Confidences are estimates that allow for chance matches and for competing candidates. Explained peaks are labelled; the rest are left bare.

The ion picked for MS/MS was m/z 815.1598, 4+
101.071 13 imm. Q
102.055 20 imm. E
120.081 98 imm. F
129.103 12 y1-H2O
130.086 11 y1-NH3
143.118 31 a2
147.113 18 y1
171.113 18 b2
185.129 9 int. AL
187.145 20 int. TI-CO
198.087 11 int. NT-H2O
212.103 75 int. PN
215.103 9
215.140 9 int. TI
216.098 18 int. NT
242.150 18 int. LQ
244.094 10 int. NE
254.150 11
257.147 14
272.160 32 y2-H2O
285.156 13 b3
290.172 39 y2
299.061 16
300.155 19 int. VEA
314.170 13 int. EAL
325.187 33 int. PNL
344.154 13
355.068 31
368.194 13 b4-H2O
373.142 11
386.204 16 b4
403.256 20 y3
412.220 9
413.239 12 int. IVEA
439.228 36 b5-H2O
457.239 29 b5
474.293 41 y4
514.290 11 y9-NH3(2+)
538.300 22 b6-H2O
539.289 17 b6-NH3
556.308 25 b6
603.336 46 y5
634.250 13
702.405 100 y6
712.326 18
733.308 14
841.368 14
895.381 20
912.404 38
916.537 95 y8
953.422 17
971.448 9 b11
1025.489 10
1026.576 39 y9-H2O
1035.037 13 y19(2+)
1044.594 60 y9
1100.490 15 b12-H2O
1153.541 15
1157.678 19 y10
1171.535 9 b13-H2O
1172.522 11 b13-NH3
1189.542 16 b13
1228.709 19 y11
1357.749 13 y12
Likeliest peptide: GLNTAVGDEGGFAPNLGSNEEALQTIVEAIE[Methyl]K
Certainty: 90%
PTMs: methylation on E31
Calculated mass: 3256.6099 Da
Share of listed intensity explained: 82%
Protein match: Enolase (eno, P37869)
Protein positions: 197-228
Order taken from the database: G1-L2, G7-G11, F12-A13, P14-E20, T25-I26

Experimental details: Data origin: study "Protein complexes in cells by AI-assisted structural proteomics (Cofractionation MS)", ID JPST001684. The biological source of the sample is Bacillus subtilis subsp. subtilis str. 168. Conditions of this sample: strain: 168. Digestion: trypsin. These spectra were measured on Q Exactive.